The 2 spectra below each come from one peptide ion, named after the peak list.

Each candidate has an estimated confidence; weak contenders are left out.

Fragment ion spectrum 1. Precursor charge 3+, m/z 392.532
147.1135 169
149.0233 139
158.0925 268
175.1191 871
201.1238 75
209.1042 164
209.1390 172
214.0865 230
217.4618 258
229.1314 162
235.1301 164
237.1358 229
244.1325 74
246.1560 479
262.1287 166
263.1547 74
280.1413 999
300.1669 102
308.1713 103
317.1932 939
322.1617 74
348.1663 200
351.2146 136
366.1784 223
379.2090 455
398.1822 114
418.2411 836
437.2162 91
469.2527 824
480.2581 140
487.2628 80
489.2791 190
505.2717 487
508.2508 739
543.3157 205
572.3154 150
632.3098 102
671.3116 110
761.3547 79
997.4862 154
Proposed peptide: AAHVEYSTAAR, confident, 99%
Fragment assignments: y1-NH3 = 158.0925, y1 = 175.1191, int. AH = 209.1042, int. HV-CO = 209.1390, y2-NH3 = 229.1314, int. HV = 237.1358, y5-H2O^2 = 244.1325, y2 = 246.1560, b3-H2O = 262.1287, b3 = 280.1413, y3-NH3 = 300.1669, int. AHV = 308.1713, y3 = 317.1932, int. HVE-H2O = 348.1663, a4 = 351.2146, int. HVE = 366.1784, b4 = 379.2090, y4 = 418.2411, int. AHVE = 437.2162, a5 = 480.2581, y5-H2O = 487.2628, y5 = 505.2717, b5 = 508.2508, b6 = 671.3116

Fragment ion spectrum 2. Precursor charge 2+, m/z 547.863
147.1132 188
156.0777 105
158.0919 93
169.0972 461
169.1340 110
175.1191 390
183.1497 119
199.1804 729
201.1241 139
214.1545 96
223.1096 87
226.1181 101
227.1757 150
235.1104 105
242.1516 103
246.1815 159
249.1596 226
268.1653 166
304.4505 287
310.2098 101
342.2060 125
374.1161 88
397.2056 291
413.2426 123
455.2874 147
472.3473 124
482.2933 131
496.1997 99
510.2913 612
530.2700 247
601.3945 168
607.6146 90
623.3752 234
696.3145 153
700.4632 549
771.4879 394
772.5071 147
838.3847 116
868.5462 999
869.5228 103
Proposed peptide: LIPAVELIVK, confident, 99%
Fragment assignments: y1 = 147.1132, int. PA = 169.0972, a2 = 199.1804, b2 = 227.1757, y2 = 246.1815, int. PAV = 268.1653, int. PAVE = 397.2056, int. AVEL = 413.2426, int. VELI = 455.2874, y4 = 472.3473, int. PAVEL = 510.2913, y5 = 601.3945, b6 = 623.3752, y6 = 700.4632, y7 = 771.4879, y8 = 868.5462

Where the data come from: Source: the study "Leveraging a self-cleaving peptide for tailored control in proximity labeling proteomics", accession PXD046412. Biological source: Homo sapiens. The study tests a T2A self-cleaving peptide and a non-cleavable mutant as matched controls for TurboID proximity labeling, so that the protein of interest is present in both experimental and control setups. It is applied to find interactors of the glucocorticoid receptor and the SARS-CoV-2 nucleocapsid and NSP7 proteins in doxycycline-inducible human cells. Protease used: trypsin. Mass spectrometer used: Q Exactive HF. Where isotope peaks gave a fragment's charge, it was converted to its singly charged m/z.